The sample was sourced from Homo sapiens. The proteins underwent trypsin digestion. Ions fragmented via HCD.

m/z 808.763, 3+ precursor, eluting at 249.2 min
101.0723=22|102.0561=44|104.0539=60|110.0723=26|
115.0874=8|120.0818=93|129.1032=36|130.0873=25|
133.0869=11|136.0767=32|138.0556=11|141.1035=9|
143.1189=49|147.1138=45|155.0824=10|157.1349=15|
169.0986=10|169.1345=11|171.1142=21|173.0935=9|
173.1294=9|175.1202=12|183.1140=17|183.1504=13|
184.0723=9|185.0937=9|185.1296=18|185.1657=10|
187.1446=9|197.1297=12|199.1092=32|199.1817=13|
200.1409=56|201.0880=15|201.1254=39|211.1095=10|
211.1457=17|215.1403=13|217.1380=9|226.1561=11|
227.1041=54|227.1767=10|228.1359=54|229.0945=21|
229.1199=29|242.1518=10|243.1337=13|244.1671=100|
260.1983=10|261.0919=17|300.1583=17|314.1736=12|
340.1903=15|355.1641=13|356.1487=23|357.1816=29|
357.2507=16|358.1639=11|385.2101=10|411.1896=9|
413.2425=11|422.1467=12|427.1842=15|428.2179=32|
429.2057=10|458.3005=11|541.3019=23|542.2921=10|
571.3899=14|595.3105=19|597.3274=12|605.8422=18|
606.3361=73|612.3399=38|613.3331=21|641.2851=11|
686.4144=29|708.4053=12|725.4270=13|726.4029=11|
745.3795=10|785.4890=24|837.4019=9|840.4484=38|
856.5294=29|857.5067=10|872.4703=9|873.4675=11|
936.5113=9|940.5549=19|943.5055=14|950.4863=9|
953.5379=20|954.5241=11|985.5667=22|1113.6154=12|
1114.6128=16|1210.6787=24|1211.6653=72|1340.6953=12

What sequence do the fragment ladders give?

Precursor record: m/z 808.763 | charge 3+ | neutral mass 2423.267 Da.

Stepping through the y ions from the C-terminus, beginning from water plus a proton (19.018):
y1 147.1138: +128.0960 = K
y2 244.1671: +97.0533 = P
y3 357.2507: +113.0836 = L/I
y4 458.3005: +101.0498 = T
y5 571.3899: +113.0894 = L/I
y6 686.4144: +115.0245 = D
y7 785.4890: +99.0746 = V
y8 856.5294: +71.0404 = A
y9 985.5667: +129.0373 = tentatively E
y10 1114.6128: +129.0461 = E
y11 1211.6653: +97.0525 = P
y12 1340.6953: +129.0300 = E
MH+ exceeds the last y ion by 1083.58, corresponding to a gap, not read here

Stepping through the b ions from the N-terminus, beginning from a proton (1.007):
b2 228.1359: +227.1286 = a gap that could be A + R, or L/I + N, or Q + V
b3 357.1816: +129.0457 = E
b4 428.2179: +71.0363 = A
b5 541.3019: +113.0840 = L/I
b6 612.3399: +71.0380 = A
b7 725.4270: +113.0871 = L/I
b8 840.4484: +115.0214 = D
b9 953.5379: +113.0895 = L/I

Given the precursor mass, the b ion at 953.5379 and the y ion at 1340.6953 break bonds that are 131.05 apart: M

From these steps alone: <227.1286>EALALDLMEPE<129.0373>AVDLTLPK. Leu and Ile weigh the same, so both are written L.

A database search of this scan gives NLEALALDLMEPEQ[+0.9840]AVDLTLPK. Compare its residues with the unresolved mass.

NL weighs 227.127, for the gap of 227.1286.
Q[+0.9840] weighs 129.043, for the gap of 129.0373.
Its calculated mass is 2423.251 Da, and the precursor gives 2423.267.

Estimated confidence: 99%
Ions assigned: E immonium 102.0561 | M immonium 104.0539 | y1-H2O 129.1032 | y1-NH3 130.0873 | int(AV-CO) 143.1189 | y1 147.1138 | int(AL-CO) 157.1349 | int(AV) 171.1142 | int(EA-CO) 173.0935 | int(LP-CO) 183.1504 | int(AL) 185.1296 | int(LT-CO) 187.1446 | int(LT-H2O) 197.1297 | int(EP-CO) 199.1092 | a2 200.1409 | int(EA) 201.0880 | int(LD-CO) 201.1254 | b2-NH3 211.1095 | int(LP) 211.1457 | int(LT) 215.1403 | y2-H2O 226.1561 | int(EP) 227.1041 | b2 228.1359 | int(LD) 229.1199 | int(LE) 243.1337 | y2 244.1671 | int(ME) 261.0919 | int(ALD) 300.1583 | int(LEA) 314.1736 | int(EPE) 356.1487 | b3 357.1816 | y3 357.2507 | int(EALA) 385.2101 | b4-NH3 411.1896 | int(LALD) 413.2425 | int(PEQ[+0.9840]A) 427.1842 | b4 428.2179 | y4 458.3005 | b5 541.3019 | y5 571.3899 | b6-NH3 595.3105 | y11-H2O++ 597.3274 | y11++ 606.3361 | b6 612.3399 | int(PEQ[+0.9840]AVD) 641.2851 | y6 686.4144 | b7-NH3 708.4053 | b7 725.4270 | y7 785.4890 | b8 840.4484 | y8 856.5294 | b9-NH3 936.5113 | b9 953.5379 | y9 985.5667 | y10 1114.6128 | y11 1211.6653 | y12 1340.6953